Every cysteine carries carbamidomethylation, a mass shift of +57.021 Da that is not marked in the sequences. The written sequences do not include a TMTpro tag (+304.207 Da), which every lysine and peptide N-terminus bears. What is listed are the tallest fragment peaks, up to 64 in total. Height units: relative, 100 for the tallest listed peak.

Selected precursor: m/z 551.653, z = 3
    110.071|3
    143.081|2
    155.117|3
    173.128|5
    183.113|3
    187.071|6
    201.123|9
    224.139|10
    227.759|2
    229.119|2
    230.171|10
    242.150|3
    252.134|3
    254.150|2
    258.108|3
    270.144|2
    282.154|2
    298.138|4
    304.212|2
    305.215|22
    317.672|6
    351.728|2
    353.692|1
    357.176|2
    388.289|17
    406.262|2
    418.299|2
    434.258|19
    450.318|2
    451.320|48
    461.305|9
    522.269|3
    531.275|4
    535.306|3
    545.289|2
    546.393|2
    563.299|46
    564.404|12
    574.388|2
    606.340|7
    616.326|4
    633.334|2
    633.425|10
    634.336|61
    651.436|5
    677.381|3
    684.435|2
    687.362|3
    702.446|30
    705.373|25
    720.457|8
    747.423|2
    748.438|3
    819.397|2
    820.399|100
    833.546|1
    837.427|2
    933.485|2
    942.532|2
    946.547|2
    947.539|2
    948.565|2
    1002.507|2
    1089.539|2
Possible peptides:
1. EEAADLS(-h2o)SLK [medium, 80%]
2. EEAADLSS(-h2o)LK [very low, 10%]
Same sequence; the site is what is uncertain.
Protein: Peroxiredoxin-like 2A (PRXL2A, Q9BRX8)
Protein's organism: Homo sapiens
Observed mass: 1651.937 Da
Fragment ions for the first candidate:
143.081 internal-AA
155.117 internal-LS(-h2o)-CO
173.128 internal-SL-CO
183.113 internal-LS(-h2o)
187.071 internal-AD
201.123 internal-SL
229.119 internal-DL
252.134 internal-LS(-h2o)S-H2O
258.108 internal-AAD
270.144 internal-LS(-h2o)S
298.138 internal-DLS(-h2o)
305.215 tag ion
351.728 y4-H2O^2+
406.262 a1
434.258 b1
451.320 y1
535.306 a2
545.289 b2-H2O
546.393 y2-H2O
563.299 b2
564.404 y2
606.340 a3
616.326 b3-H2O
633.425 y3-H2O
634.336 b3
651.436 y3
677.381 a4
687.362 b4-H2O
702.446 y4-H2O
705.373 b4
720.457 y4
820.399 b5
833.546 y5
933.485 b6
948.565 y6
1002.507 b7
1089.539 b8

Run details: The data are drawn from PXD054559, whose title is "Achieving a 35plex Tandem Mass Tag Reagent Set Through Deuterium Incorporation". The sample analysed here came from Homo sapiens. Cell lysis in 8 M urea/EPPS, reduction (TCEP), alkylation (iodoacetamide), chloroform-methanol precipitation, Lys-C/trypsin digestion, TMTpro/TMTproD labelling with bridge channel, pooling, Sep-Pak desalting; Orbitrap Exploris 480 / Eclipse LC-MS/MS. Experimental condition: material: cells. Proteolysis: trypsin. MS2 fragmentation method: HCD.